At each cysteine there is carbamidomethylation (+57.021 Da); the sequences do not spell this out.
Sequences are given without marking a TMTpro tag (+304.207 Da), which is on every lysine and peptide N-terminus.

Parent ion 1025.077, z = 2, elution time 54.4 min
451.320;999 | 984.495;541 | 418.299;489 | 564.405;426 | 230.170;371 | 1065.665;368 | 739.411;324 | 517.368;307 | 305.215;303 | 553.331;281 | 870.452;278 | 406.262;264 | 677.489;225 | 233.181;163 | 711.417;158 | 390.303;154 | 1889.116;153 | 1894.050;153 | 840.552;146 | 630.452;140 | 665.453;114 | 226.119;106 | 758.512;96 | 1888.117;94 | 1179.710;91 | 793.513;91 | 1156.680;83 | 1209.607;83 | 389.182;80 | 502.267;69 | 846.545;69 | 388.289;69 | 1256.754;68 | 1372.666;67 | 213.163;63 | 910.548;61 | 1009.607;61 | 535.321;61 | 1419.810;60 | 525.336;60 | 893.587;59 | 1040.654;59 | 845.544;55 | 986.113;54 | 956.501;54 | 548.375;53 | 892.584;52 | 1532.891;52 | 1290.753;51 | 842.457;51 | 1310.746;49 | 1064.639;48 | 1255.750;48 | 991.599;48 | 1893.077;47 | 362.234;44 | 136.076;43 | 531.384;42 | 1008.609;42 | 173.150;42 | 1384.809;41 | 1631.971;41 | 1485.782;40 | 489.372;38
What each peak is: y1 +K (451.320), y2 +I (564.405), y3 +L (677.489), y4 +Y (840.552), y6 +PQ (1065.665), y7 +N (1179.710), y8 +M (1310.746), b1 +T (406.262), b2 +F (553.331), b3 +W (739.411), b4 +M (870.452), b5 +N (984.495), b7 +PQ (1209.607), b8 +Y (1372.666), b2-H2O (535.321), a2 (525.336), a3 (711.417), a4 (842.457), a5 (956.501), int(PQ) (226.119), int(PQY) (389.182), int(PQYL) (502.267), imm(Y) (136.076), cleaved tag (305.215)
Possible peptides:
* TFWMNPQYLIK (almost certain)
PTMs: only the fixed ones
Molecular formula: C86[13C]14H151N17[15N]4O22S
Calculated monoisotopic mass: 2048.1414 Da
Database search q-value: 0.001
Taxon: Homo sapiens
Precursor neutral mass: 2048.139 Da
Peptide ends: one end was not made by the enzyme

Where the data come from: Taxon: Homo sapiens. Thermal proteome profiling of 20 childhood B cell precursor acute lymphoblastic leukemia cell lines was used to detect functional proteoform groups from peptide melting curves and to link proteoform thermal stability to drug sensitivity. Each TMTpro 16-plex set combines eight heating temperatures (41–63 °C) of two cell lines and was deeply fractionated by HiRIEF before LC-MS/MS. Experimental condition: material: cells; health: childhood B cell precursor acute lymphoblastic leukemia; extract: soluble protein after heat treatment; fraction: 56. The sample was digested using trypsin. Instrument = Q Exactive HF; fragmentation = HCD.